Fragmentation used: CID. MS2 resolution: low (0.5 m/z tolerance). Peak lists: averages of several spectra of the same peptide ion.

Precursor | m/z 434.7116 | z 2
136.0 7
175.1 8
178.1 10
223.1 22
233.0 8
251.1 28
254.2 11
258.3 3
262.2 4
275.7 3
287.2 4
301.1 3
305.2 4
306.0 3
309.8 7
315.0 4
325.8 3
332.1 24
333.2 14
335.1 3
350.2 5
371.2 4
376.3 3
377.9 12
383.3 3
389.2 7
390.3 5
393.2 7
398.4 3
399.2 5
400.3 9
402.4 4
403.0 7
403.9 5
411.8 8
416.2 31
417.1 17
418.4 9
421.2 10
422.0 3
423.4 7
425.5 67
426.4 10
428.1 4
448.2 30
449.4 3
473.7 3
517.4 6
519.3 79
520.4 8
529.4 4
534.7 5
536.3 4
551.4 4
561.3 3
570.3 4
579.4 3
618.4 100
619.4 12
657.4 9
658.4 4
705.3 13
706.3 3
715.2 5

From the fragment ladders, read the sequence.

With m/z 434.7116 and charge 2+, the precursor has a neutral mass of 867.409 Da.

From a start of water plus a proton (19.018), the y ions read from the C-terminal end:
y1 175.1: +156.1 = R
y2 262.2: +87.1 = S
y3 333.2: +71.0 = A
y4 448.2: +115.0 = D
y5 519.3: +71.1 = A
y6 618.4: +99.1 = V
y7 705.3: +86.9 = S
From the final y ion to the whole peptide (MH+): 163.1 = Y

From the N-terminus, the b series, with one proton (1.007) as its origin:
b2 251.1: +250.1 = possibly C + F, or C + M(+15.99), or H + L/I, or S + Y
b3 350.2: +99.1 = V
b4 421.2: +71.0 = A
b5 536.3: +115.1 = D
The last b ion falls 314.1 short of MH+ minus water, which corresponds to possibly K/Q + W

It matches YSVADASR, which is 867.409 Da by calculation.

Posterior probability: 99%
Peaks accounted for:
ion	m/z
y1	175.1
a2	223.1
b2-H2O	233.0
b2	251.1
y2	262.2
b3-H2O	332.1
y3	333.2
b3	350.2
a4	393.2
b4	421.2
parent-H2O²⁺	425.5
y4	448.2
y4 13C	449.4
y5	519.3
y5 13C	520.4
b5	536.3
y6	618.4
y6 13C	619.4
y7	705.3
y7 13C	706.3